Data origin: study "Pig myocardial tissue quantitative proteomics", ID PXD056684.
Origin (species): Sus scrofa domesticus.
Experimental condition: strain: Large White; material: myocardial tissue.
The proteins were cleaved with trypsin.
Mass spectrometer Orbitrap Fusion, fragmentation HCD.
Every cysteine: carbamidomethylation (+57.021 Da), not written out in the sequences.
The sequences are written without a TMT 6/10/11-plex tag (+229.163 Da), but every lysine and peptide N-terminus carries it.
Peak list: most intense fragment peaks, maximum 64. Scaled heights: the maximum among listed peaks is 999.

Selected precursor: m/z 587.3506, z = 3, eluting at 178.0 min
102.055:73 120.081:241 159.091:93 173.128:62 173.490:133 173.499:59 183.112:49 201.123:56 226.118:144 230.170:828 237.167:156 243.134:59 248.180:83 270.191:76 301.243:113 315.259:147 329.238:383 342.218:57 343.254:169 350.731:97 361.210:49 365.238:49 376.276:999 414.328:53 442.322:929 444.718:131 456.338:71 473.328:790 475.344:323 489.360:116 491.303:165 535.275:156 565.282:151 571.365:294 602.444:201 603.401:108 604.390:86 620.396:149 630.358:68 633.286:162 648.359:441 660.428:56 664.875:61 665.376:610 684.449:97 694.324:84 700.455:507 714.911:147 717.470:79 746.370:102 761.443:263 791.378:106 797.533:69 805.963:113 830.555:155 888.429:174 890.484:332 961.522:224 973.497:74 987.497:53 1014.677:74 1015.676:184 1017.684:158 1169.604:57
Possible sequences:
* MSSILEAVPQVK (0.99)
Modified residues: only the fixed ones
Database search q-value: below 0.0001
Source protein: GMP reductase (GMPR, A0A5G2QD15)
Organism: Sus scrofa
Precursor neutral mass: 1759.030 Da
Fragment matches: {"y1": 376.276, "y2": 475.344, "y3": 603.401, "y4": 700.455, "y4(2+)": 350.731, "b1": 361.210, "b3": 535.275, "b4": 648.359, "b5": 761.443, "b6": 890.484, "b7": 961.522, "y4-NH3(2+)": 342.218, "y7-H2O(2+)": 491.303, "imm. E": 102.055, "intact tag": 230.170}